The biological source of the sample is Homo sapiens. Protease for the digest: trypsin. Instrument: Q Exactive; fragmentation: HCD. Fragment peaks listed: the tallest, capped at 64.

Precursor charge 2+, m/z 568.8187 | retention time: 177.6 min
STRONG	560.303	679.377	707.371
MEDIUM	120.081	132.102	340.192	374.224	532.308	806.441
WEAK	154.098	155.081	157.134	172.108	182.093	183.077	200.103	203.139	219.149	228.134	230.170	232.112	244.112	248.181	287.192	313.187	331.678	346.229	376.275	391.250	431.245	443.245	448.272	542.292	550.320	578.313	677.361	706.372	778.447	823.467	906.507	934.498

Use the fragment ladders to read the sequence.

The precursor appears at m/z 568.8187 with charge 2+; its neutral mass is 1135.623 Da.

Stepping through the b ions from the N-terminus, beginning from a proton (1.007):
b1 287.192: +286.185 = G with the terminal +229.16
b2 374.224: +87.032 = S
b3 560.303: +186.079 = W
b4 707.371: +147.068 = F
b5 806.441: +99.070 = V
b6 934.498: +128.057 = Q
Final b -> MH+ less water: 184.12 = tentatively A + L/I, order unknown

These steps get as far as [TMT6plex]-GSWFVQ[184.12], leaving the gaps open.

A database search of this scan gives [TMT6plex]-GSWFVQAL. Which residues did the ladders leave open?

184.12 Da is AL, whose residues add up to 184.121.
Its calculated mass is 1135.623 Da, and the precursor gives 1135.623.

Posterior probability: 99%
Peak assignments: 120.081: imm(F), 132.102: y1, 172.108: int. QA-CO, 200.103: int. QA, 203.139: y2, 228.134: int. VQ, 230.170: tag ion, 287.192: b1, 313.187: y3-H2O, 346.229: a2, 374.224: b2, 532.308: a3, 542.292: b3-H2O, 560.303: b3, 679.377: a4, 707.371: b4, 778.447: a5, 806.441: b5, 906.507: a6, 934.498: b6